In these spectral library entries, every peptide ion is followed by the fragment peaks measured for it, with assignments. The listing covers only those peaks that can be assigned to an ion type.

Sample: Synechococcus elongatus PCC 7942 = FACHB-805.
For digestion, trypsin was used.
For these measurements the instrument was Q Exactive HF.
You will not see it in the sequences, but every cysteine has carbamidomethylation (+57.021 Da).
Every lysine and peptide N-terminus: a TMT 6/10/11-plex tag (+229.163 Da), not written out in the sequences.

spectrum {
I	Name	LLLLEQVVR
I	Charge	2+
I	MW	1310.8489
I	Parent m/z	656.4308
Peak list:
158.093 ... 20 = y1-NH3, 175.119 ... 99 = y1, 230.170 ... 100 = tag ion, 315.260 ... 23 = a1, 343.254 ... 38 = b1
456.338 ... 28 = b2, 501.315 ... 20 = y4, 569.423 ... 33 = b3, 682.507 ... 30 = b4, 811.549 ... 30 = b5
856.525 ... 17 = y7, 939.608 ... 22 = b6, 969.610 ... 27 = y8
}
Confidence: 99%

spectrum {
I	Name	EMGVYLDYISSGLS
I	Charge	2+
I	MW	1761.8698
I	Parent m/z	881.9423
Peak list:
136.076 ... 100 = immonium Y, 143.118 ... 7 = int(GL-CO), 171.113 ... 5 = int(GL), 201.123 ... 8 = y2-H2O, 214.082 ... 8 = int(SSG-H2O)
229.118 ... 8 = int(LD), 230.170 ... 29 = tag ion, 232.093 ... 7 = int(SSG), 258.145 ... 6 = y3-H2O, 359.213 ... 10 = b1
392.182 ... 13 = int(YLD), 490.253 ... 6 = b2, 547.274 ... 14 = b3, 618.348 ... 10 = a4, 646.343 ... 48 = b4
809.406 ... 32 = b5, 922.490 ... 8 = b6, 1037.518 ... 66 = b7, 1200.582 ... 11 = b8, 1201.584 ... 13 = b8 M+1
}
Confidence: 99%